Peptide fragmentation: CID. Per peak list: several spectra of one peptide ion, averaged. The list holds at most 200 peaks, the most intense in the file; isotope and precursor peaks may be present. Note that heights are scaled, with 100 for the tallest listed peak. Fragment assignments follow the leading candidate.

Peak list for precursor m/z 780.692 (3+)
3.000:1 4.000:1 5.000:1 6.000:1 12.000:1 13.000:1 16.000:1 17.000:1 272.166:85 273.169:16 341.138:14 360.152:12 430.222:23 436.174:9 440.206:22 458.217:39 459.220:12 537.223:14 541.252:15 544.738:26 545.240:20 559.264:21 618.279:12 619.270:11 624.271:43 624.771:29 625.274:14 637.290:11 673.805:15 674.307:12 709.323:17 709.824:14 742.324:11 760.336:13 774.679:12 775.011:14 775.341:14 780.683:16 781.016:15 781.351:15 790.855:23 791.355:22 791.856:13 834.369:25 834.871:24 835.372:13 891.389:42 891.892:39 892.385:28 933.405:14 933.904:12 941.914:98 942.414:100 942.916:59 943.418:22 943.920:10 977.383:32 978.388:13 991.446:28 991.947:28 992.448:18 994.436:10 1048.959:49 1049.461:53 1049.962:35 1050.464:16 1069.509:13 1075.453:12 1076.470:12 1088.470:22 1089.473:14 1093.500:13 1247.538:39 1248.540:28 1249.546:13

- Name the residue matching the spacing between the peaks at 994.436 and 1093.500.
  Measured gap 99.064 versus residue mass 99.068: a match to valine (V).

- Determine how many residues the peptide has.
  The peptide has 21 residues.

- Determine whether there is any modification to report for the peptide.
  The answer is no.

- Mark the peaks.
  272.166 is y2, 273.169 is y2 isotope, 341.138 is b4-H2O, 430.222 is a5, 436.174 is internal NSYA, 440.206 is b5-H2O, 458.217 is b5, 459.220 is b5 isotope, 541.252 is b6-H2O, 559.264 is b6, 624.271 is y10²⁺, 624.771 is y10²⁺ isotope, 625.274 is y10²⁺ 2nd isotope, 673.805 is y11²⁺, 674.307 is y11²⁺ isotope, 709.323 is y12²⁺, 709.824 is y12²⁺ isotope, 742.324 is b8-H2O, 760.336 is b8, 774.679 is prec-H2O³⁺, 775.011 is prec-H2O³⁺ isotope, 775.341 is prec-H2O³⁺ 2nd isotope, 780.683 is prec³⁺, 781.016 is prec³⁺ isotope, 781.351 is prec³⁺ 2nd isotope, 790.855 is y13²⁺, 791.355 is y13²⁺ isotope, 791.856 is y13²⁺ 2nd isotope, 834.369 is y14²⁺, 834.871 is y14²⁺ isotope, 835.372 is y14²⁺ 2nd isotope, 891.389 is y15²⁺, 891.892 is y15²⁺ isotope, 892.385 is y15²⁺ 2nd isotope, 933.405 is y16-NH3²⁺, 933.904 is y16-NH3²⁺ isotope, 941.914 is y16²⁺, 942.414 is y16²⁺ isotope, 942.916 is y16²⁺ 2nd isotope, 943.418 is y16²⁺ 3rd isotope, 991.446 is y17²⁺, 991.947 is y17²⁺ isotope, 992.448 is y17²⁺ 2nd isotope, 994.436 is b10, 1048.959 is y18²⁺, 1049.461 is y18²⁺ isotope, 1049.962 is y18²⁺ 2nd isotope, 1050.464 is y18²⁺ 3rd isotope, 1076.470 is b11-NH3, 1093.500 is b11, 1247.538 is y10, 1248.540 is y10 isotope, 1249.546 is y10 2nd isotope

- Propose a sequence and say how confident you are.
  * GSVDVTNSYAVPFEEDDKDPR | 99%